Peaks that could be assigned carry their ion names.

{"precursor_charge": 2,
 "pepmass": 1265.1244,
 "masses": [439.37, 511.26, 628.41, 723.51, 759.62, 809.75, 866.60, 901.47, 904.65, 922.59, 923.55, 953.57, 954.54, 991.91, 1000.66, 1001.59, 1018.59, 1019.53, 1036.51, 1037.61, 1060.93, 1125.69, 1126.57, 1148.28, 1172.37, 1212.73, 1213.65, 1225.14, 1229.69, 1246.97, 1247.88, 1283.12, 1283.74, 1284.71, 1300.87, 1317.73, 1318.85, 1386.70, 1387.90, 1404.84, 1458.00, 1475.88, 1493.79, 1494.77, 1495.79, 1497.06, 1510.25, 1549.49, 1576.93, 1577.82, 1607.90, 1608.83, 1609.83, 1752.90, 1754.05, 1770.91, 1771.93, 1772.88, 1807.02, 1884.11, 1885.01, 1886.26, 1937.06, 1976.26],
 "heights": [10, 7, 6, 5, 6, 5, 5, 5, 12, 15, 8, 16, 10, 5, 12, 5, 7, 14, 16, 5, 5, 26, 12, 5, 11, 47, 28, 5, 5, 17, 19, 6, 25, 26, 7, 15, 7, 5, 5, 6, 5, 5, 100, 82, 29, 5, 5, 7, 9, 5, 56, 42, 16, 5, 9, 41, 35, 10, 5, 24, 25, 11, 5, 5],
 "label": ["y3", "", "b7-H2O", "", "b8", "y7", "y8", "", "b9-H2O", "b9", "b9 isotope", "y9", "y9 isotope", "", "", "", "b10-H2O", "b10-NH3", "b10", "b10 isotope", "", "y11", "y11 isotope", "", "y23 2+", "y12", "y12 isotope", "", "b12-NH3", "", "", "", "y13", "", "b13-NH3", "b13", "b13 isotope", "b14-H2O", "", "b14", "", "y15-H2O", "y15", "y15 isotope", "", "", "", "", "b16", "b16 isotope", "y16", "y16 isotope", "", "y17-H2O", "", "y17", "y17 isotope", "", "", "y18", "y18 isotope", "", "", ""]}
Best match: VSSEGSVIYNPIASGDSGGTIVYEK
Probability correct: 99%
Mods: none
Monoisotopic mass: 2528.2282 Da
Matched intensity: 76%
Bond coverage: 12 of 24
Neutral mass: 2528.234 Da
Order not fixed by the main ion series: V1-S2, S3-V7, P11-I12, G15-D16, G19-V22, Y23-K25

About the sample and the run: Organisms in this study: Bathymodiolus thermophilus and Bathymodiolus azoricus. The sample: material: gill tissue. enzyme=trypsin. The fragment scans are low resolution (about ±0.5 m/z).